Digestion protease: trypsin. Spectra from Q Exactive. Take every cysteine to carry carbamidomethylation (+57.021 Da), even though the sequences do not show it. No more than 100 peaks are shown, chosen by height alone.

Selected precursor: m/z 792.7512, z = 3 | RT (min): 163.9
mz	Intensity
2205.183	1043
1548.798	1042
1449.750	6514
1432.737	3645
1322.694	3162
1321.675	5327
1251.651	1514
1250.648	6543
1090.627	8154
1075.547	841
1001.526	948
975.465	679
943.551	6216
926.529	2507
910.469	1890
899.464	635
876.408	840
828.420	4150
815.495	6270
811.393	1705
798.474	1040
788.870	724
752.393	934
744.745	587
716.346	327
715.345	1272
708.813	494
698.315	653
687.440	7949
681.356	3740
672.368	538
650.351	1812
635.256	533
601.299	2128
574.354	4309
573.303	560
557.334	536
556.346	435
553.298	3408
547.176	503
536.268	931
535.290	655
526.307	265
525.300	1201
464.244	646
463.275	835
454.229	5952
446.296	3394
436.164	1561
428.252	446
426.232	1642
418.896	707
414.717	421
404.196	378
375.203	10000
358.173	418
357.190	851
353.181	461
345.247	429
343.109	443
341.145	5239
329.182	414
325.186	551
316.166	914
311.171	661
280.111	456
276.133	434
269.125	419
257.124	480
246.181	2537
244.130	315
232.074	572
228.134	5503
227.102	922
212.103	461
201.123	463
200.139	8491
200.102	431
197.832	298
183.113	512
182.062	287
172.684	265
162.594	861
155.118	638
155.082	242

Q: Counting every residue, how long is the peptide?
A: The peptide is 20 residues long.

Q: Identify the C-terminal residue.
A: The residue is lysine (K).

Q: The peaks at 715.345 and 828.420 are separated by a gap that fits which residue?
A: Gap 113.075: leucine or isoleucine (L/I), residue mass 113.084.

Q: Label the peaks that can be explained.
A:
m/z 375.203: b3
m/z 200.139: a2
m/z 1090.627: y9
m/z 687.440: y6
m/z 1250.648: y10
m/z 1449.750: y12
m/z 815.495: y7
m/z 943.551: y8
m/z 454.229: int(PENL)
m/z 228.134: b2
m/z 1321.675: y11
m/z 341.145: int(PEN)
m/z 574.354: y5
m/z 828.420: b7
m/z 681.356: int(PENLVQ)
m/z 1432.737: y12-NH3
m/z 553.298: int(PENLV)
m/z 446.296: y4
m/z 246.181: y2
m/z 926.529: y8-NH3
m/z 601.299: b5
m/z 910.469: b8-NH3
m/z 811.393: b7-NH3
m/z 436.164: int(CFQ)
m/z 1251.651: y10 iso1
m/z 715.345: b6
m/z 1548.798: y13
m/z 798.474: y7-NH3
m/z 1001.526: y17++
m/z 227.102: int(PE)
m/z 357.190: b3-H2O
m/z 463.275: y8-H2O++
m/z 311.171: int(QTV-H2O)
m/z 698.315: b6-NH3
m/z 232.074: int(AC)
m/z 573.303: a5
m/z 557.334: y5-NH3
m/z 183.113: int(TV-H2O)
m/z 257.124: int(QQ)
m/z 201.123: int(TV)
m/z 428.252: int(QTVV)
m/z 556.346: y5-H2O
m/z 276.133: int(FQ)
m/z 200.102: int(QA)
m/z 345.247: y3
m/z 358.173: b3-NH3
m/z 329.182: int(QTV)
m/z 716.346: b6 iso1

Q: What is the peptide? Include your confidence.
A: NLFPENLVQACFQQIQTVVK
Confidence: 99%

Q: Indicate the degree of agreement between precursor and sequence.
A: The expected m/z is 792.7509, making the error +0.4 ppm.